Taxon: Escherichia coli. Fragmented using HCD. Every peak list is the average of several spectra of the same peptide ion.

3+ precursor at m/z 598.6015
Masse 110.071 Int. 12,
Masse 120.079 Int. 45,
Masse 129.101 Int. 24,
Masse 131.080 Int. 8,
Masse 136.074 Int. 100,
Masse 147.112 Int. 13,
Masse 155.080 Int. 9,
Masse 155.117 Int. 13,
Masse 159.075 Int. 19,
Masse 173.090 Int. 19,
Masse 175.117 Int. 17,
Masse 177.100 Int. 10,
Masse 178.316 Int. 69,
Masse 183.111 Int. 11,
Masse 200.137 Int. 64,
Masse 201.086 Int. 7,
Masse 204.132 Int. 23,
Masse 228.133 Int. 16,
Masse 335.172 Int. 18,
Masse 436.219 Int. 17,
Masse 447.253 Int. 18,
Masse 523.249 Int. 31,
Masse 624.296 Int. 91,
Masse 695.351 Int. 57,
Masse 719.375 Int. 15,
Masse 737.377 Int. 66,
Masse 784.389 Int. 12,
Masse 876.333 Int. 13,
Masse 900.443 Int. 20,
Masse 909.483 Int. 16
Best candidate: ASEGFGEDTYLTSTMGK - 99%
PTMs: none; Monoisotopic mass: 1792.7825 Da; Explained intensity: 59%; Bonds covered: 9 of 16; Order not shown by the fragments: A1-S2, E3-T9
Fragment matches: 136.074 (immonium Y) | 624.296 (y6) | 737.377 (y7) | 120.079 (immonium F) | 523.249 (y5) | 129.101 (y1-H2O) | 204.132 (y2) | 900.443 (y8) | 159.075 (b2) | 335.172 (y3) | 436.219 (y4) | 719.375 (y7-H2O) | 147.112 (y1) | 876.333 (b9-H2O) | 131.080 (a2)